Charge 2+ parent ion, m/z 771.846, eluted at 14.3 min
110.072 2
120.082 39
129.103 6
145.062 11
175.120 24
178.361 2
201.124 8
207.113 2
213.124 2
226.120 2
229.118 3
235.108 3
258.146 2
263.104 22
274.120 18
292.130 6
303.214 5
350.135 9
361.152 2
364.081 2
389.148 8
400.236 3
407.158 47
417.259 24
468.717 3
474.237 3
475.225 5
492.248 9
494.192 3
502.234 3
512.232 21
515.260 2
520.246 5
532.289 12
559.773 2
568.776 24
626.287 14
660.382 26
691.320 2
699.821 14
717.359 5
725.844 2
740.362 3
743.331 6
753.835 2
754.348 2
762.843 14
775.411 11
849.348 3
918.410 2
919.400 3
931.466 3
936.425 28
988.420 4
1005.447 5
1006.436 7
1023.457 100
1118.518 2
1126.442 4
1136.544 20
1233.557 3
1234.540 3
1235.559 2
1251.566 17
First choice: unidentified
Precursor neutral mass: 1541.677 Da

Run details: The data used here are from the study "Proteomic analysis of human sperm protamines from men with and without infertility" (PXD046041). Sample source (organism): Homo sapiens. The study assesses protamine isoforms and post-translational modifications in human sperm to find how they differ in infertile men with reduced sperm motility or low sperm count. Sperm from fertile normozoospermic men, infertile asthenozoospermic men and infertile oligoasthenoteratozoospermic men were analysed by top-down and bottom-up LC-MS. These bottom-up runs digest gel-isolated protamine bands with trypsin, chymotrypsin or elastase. Digestion: trypsin. Instrument of acquisition: Orbitrap Fusion Lumos.